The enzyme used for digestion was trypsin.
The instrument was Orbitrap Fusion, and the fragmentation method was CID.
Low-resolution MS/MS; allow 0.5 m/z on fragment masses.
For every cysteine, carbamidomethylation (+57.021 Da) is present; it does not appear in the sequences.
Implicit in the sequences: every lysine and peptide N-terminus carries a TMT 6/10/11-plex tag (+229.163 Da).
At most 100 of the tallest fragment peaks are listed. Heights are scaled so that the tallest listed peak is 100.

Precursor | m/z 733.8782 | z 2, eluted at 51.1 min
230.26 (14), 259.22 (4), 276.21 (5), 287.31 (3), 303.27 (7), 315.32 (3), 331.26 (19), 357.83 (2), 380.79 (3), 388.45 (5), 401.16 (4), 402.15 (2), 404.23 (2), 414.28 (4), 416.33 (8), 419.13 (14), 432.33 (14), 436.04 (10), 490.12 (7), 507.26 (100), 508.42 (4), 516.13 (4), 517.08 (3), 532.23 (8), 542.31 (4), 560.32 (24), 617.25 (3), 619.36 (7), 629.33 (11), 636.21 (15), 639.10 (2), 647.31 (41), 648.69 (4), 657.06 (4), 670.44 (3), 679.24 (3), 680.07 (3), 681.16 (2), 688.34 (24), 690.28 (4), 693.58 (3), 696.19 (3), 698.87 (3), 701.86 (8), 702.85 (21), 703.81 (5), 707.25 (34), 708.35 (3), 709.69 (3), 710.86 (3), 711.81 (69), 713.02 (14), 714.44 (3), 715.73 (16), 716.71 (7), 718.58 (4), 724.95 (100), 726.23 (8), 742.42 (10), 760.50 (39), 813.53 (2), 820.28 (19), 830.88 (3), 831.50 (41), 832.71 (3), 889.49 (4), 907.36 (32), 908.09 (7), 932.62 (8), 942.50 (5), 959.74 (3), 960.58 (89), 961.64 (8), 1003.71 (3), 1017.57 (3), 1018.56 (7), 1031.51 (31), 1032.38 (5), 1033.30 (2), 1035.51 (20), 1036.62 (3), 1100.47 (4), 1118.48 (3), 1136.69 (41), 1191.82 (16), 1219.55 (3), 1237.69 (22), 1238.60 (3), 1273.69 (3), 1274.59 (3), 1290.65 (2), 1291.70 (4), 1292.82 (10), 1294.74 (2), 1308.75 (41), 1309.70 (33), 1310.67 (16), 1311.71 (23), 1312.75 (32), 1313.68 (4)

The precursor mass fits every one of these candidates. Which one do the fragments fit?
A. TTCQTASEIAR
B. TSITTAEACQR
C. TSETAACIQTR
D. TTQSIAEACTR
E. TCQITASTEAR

Answer: D (TTQSIAEACTR).

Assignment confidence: secure, 99%
Identified fragments: 276.21 y2, 436.04 y3, 507.26 y4, 636.21 y5, 707.25 y6, 820.28 y7, 907.36 y8, 1035.51 y9, 1136.69 y10, 331.26 b1, 432.33 b2, 560.32 b3, 647.31 b4, 760.50 b5, 831.50 b6, 960.58 b7, 1031.51 b8, 1191.82 b9, 1292.82 b10, 259.22 y2-17, 419.13 y3-17, 690.28 y6-17, 889.49 y8-18, 1017.57 y9-18, 1018.56 y9-17, 1118.48 y10-18, 414.28 b2-18, 542.31 b3-18, 629.33 b4-18, 742.42 b5-18, 813.53 b6-18, 942.50 b7-18, 1274.59 b10-18, 303.27 a1, 404.23 a2, 724.95 precursor-18^2, 508.42 y4 13C, 708.35 y6 13C, 961.64 b7 13C, 1032.38 b8 13C, 1036.62 y9 13C